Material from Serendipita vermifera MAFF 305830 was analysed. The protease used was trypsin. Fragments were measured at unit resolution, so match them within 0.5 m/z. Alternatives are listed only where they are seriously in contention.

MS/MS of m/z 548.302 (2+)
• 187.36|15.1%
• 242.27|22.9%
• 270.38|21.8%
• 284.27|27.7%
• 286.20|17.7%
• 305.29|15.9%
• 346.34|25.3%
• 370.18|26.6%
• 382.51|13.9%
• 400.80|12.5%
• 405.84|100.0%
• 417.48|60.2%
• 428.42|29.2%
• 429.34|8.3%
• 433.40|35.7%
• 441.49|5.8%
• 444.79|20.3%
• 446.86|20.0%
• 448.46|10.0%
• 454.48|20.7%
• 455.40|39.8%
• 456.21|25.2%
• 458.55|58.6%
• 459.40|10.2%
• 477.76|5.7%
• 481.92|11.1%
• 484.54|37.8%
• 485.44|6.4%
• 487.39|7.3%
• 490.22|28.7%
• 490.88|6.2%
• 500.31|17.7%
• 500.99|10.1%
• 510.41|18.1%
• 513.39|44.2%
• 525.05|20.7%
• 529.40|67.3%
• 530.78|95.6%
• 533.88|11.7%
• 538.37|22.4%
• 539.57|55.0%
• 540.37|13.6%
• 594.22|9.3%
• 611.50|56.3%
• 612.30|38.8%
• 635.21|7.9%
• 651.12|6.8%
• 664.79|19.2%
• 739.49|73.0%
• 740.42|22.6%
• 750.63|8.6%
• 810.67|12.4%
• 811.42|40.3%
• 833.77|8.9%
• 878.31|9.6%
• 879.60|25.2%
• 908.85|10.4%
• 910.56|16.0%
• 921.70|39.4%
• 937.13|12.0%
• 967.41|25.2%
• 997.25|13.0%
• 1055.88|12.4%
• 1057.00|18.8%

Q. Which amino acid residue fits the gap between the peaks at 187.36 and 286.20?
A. Observed difference: 98.84. Matching residue: valine (V). Residue mass: 99.07.

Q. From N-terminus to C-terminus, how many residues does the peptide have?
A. A total of 11 residues.

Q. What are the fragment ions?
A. 187.36 (b2), 286.20 (b3), 346.34 (y3), 405.84 (y8 2+), 417.48 (y4), 455.40 (y9 2+), 539.57 (precursor-H2O 2+), 611.50 (y6), 739.49 (y7), 740.42 (y7 isotope), 750.63 (b8), 810.67 (y8)

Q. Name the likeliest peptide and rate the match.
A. SVVAQGHAQAK
Reliability: very strong

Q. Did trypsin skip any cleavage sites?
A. None present.

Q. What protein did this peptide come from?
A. RRM domain-containing protein (M408DRAFT_17535, A0A0C3AZM0), residues 170 to 180.

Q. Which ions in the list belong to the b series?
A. b2, b3 and b8.